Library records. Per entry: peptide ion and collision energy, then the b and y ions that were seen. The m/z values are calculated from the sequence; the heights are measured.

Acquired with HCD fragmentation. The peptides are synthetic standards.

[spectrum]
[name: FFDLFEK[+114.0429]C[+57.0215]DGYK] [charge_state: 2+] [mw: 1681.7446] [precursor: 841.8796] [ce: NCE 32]
mz | I | Annotation
147.1128 | 90 | y1
295.1441 | 240 | b2
310.1761 | 50 | y2
367.1976 | 180 | y3
410.1711 | 999 | b3
482.2245 | 110 | y4
523.2551 | 100 | b4
580.7557 | 50 | y8 2+
637.2977 | 70 | y9 2+
642.2552 | 270 | y5
670.3235 | 30 | b5
694.8112 | 40 | y10 2+
768.3454 | 30 | y11 2+
884.3931 | 380 | y6
1013.4357 | 470 | y7
1160.5040 | 689 | y8
1273.5881 | 200 | y9
1388.6151 | 300 | y10

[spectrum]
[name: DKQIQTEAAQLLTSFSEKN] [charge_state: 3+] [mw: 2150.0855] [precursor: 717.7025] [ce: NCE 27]
mz | I | Annotation
133.0608 | 220 | y1
244.1292 | 60 | b2
261.1557 | 190 | y2
357.6927 | 10 | b6 2+
372.1878 | 80 | b3
390.1983 | 80 | y3
406.6929 | 40 | y7 2+
422.2140 | 70 | b7 2+
457.7325 | 200 | b8 2+
463.2349 | 70 | y8 2+
477.2303 | 230 | y4
485.2718 | 150 | b4
493.2511 | 250 | b9 2+
519.7769 | 30 | y9 2+
557.2804 | 400 | b10 2+
583.8062 | 40 | y10 2+
613.3304 | 170 | b5
613.8224 | 509 | b11 2+
624.2988 | 270 | y5
670.3644 | 120 | b12 2+
711.3308 | 470 | y6
714.3781 | 70 | b6
720.8883 | 130 | b13 2+
812.3785 | 999 | y7
843.4207 | 120 | b7
881.4545 | 30 | b16 2+
914.4578 | 190 | b8
925.4625 | 579 | y8
954.4891 | 10 | y17 2+
985.4949 | 190 | b9
1038.5466 | 240 | y9
1113.5535 | 320 | b10
1166.6052 | 60 | y10
1226.6376 | 130 | b11
1237.6423 | 20 | y11
1339.7216 | 20 | b12

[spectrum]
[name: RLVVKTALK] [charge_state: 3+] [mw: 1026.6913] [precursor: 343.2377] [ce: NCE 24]
mz | I | Annotation
147.1128 | 380 | y1
216.6445 | 80 | y4 2+
260.1969 | 180 | y2
270.1924 | 190 | b2
280.6920 | 110 | y5 2+
298.7158 | 20 | b5 2+
330.2262 | 40 | y6 2+
331.2340 | 260 | y3
349.2396 | 120 | b6 2+
369.2609 | 809 | b3
384.7581 | 170 | b7 2+
432.2816 | 959 | y4
441.3002 | 120 | b8 2+
468.3293 | 999 | b4
560.3766 | 360 | y5
596.4243 | 330 | b5
659.4450 | 70 | y6
697.4719 | 30 | b6
768.5090 | 40 | b7

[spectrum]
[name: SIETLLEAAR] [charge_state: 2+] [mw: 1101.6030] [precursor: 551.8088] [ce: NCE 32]
mz | I | Annotation
175.1190 | 90 | y1
201.1234 | 480 | b2
246.1561 | 50 | y2
280.1635 | 40 | y5 2+
317.1932 | 200 | y3
330.1660 | 90 | b3
431.2137 | 70 | b4
446.2358 | 370 | y4
544.2977 | 10 | b5
559.3198 | 659 | y5
672.4039 | 320 | y6
773.4516 | 559 | y7
902.4942 | 999 | y8

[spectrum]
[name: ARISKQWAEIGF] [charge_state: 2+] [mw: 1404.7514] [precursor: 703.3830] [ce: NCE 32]
mz | I | Annotation
166.0863 | 290 | y1
223.1077 | 430 | y2
228.1455 | 150 | b2
336.1918 | 190 | y3
341.2296 | 100 | b3
342.7112 | 70 | b6 2+
428.2616 | 230 | b4
435.7509 | 150 | b7 2+
465.2344 | 40 | y4
471.2694 | 310 | b8 2+
535.7907 | 999 | b9 2+
556.3566 | 330 | b5
592.3328 | 639 | b10 2+
620.8435 | 210 | b11 2+
684.4152 | 460 | b6
870.4944 | 280 | b7
941.5316 | 410 | b8
1070.5741 | 659 | b9
1178.6205 | 20 | y10
1183.6582 | 70 | b10
1240.6797 | 40 | b11

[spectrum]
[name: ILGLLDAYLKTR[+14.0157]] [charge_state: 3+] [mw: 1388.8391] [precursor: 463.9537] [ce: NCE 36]
mz | I | Annotation
189.1346 | 160 | y1
227.1754 | 170 | b2
266.1843 | 20 | y4 2+
284.1969 | 240 | b3
290.1823 | 140 | y2
347.7159 | 80 | y5 2+
383.2345 | 220 | y6 2+
418.2773 | 320 | y3
440.7480 | 150 | y7 2+
497.2900 | 260 | y8 2+
531.3613 | 440 | y4
553.8320 | 50 | y9 2+
582.3428 | 120 | y10 2+
694.4246 | 509 | y5
765.4617 | 559 | y6
880.4887 | 999 | y7
993.5728 | 400 | y8
1106.6569 | 10 | y9
1163.6783 | 50 | y10

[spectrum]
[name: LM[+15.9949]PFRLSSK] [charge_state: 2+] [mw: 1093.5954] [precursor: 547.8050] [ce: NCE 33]
mz | I | Annotation
147.1128 | 730 | y1
234.1448 | 999 | y2
321.1768 | 730 | y3
331.1782 | 211 | b5 2+
387.7202 | 19 | b6 2+
431.2362 | 77 | b7 2+
434.2609 | 154 | y4
661.3490 | 519 | b5
774.4331 | 577 | b6
834.4832 | 58 | y7
861.4651 | 519 | b7
948.4971 | 250 | b8

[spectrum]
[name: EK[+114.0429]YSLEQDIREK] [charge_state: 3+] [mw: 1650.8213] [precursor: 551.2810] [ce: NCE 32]
mz | I | Annotation
147.1128 | 270 | y1
273.1739 | 330 | y4 2+
330.6874 | 60 | y5 2+
372.1878 | 190 | b2
394.7167 | 240 | y6 2+
432.2565 | 190 | y3
459.2380 | 210 | y7 2+
515.7800 | 160 | y8 2+
535.2511 | 130 | b3
559.2960 | 529 | y9 2+
622.2831 | 60 | b4
640.8277 | 999 | y10 2+
660.3675 | 919 | y5
735.3672 | 90 | b5
761.8966 | 70 | y11 2+
788.4261 | 949 | y6
864.4098 | 80 | b6
917.4687 | 589 | y7
1030.5527 | 120 | y8
1117.5848 | 100 | y9

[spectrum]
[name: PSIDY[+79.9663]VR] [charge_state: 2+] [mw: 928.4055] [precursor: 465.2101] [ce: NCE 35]
mz | I | Annotation
175.1190 | 380 | y1
185.0921 | 350 | b2
274.1874 | 70 | y2
413.2031 | 10 | b4
517.2170 | 340 | y3
632.2440 | 500 | y4
745.3280 | 460 | y5
755.3011 | 20 | b6
832.3600 | 999 | y6